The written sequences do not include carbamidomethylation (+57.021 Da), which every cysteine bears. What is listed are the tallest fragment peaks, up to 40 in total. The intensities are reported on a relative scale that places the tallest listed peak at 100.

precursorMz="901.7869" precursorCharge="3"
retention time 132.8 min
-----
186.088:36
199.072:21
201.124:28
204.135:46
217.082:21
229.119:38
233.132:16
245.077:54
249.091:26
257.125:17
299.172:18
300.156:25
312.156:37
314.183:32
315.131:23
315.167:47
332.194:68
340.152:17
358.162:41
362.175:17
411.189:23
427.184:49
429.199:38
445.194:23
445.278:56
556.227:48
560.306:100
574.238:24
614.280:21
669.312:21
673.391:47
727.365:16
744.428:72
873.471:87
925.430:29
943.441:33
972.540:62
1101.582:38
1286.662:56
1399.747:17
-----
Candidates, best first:
1. ESIDEIANALTM(+15.99)IGQEVEAIDIQGK (confidence 0.99)
Formula: C114H191N29O44S
Calculated monoisotopic mass: 2702.3320 Da
Mass error: +2.5 ppm
Share of listed intensity explained: 95%
Backbone bonds with an ion: 15 of 24
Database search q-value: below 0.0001
Organism: Fusobacterium nucleatum
Stretches of unproven order: E1-S2, I3-D4, I6-A9, L10-M12, G14-Q15, G24-K25
Interpreted peaks: int AN = 186.088, b2-H2O+ = 199.072, int SI = 201.124, y2+ = 204.135, b2+ = 217.082, int ID = 229.119, int DE = 245.077, int TM(+15.99) = 249.091, int ANA = 257.125, int IAN = 299.172, int VEA = 300.156, b3-H2O+ = 312.156, y3-H2O+ = 314.183, int GQE = 315.131, y3-NH3+ = 315.167, y3+ = 332.194, int IDE-H2O = 340.152, int IDE = 358.162, int LTM(+15.99) = 362.175, b4-H2O+ = 427.184, int DEIA = 429.199, b4+ = 445.194, y4+ = 445.278, b5-H2O+ = 556.227, y5+ = 560.306, b5+ = 574.238, b6-H2O+ = 669.312, y6+ = 673.391, y7+ = 744.428, y8+ = 873.471, b9-H2O+ = 925.430, b9+ = 943.441, y9+ = 972.540, y10+ = 1101.582, y12+ = 1286.662, y13+ = 1399.747

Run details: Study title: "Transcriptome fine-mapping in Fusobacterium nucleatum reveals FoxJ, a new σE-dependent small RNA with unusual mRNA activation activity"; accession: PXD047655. Species sampled: Fusobacterium nucleatum subsp. nucleatum ATCC 23726. Sample conditions: strain: ATCC 23726; material: cells; genome: NZ_CP028109.1. The digestion used trypsin. Tandem mass spectra were obtained on Orbitrap Fusion by means of HCD fragmentation.